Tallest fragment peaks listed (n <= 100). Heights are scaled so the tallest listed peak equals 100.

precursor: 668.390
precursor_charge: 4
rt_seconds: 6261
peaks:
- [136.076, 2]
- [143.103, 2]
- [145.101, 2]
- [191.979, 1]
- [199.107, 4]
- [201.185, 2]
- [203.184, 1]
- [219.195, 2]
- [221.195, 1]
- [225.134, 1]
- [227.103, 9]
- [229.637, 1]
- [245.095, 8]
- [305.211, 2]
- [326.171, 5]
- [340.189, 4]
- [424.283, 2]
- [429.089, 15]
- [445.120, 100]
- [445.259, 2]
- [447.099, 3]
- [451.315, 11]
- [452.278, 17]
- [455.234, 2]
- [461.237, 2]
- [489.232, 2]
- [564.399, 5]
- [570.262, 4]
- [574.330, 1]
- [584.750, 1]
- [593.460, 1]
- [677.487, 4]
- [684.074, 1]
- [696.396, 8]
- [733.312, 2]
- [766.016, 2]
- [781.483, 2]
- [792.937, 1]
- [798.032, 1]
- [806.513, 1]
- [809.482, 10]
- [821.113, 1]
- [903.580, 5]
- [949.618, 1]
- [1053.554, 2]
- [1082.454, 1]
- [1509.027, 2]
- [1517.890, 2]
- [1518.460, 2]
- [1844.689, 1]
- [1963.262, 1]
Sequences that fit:
* [iTRAQ8plex]-FPFIPM[Oxidation]PLDYILPELLK[iTRAQ8plex] [secure, 99%]
Modified residues: an iTRAQ 8-plex tag on the N-terminus, oxidation on M6 and an iTRAQ 8-plex tag on K17; Protein match: Branched-chain alpha-ketoacid dehydrogenase kinase (Bckdk, Q00972); Protein positions: 262-278
Interpreted peaks:
mz,ion
451.315,y_1
564.399,y_2
677.487,y_3
806.513,y_4
903.580,y_5
452.278,b_1
696.396,b_3
809.482,b_4
1053.554,b_6
424.283,a_1
781.483,a_4
326.171,int PLD
340.189,int LPE
455.234,int IPM[Oxidation]P
489.232,int PLDY
570.262,int PM[Oxidation]PLD
733.312,int PM[Oxidation]PLDY
136.076,Y immonium
305.211,cleaved tag

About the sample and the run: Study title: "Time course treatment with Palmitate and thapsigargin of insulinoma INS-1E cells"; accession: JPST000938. Sample species: Rattus rattus. Sample details: material: INS-1E insulinoma cells; strain: INS-1E. Proteolysis was carried out with trypsin. Run on LTQ Orbitrap Velos, fragmented with HCD.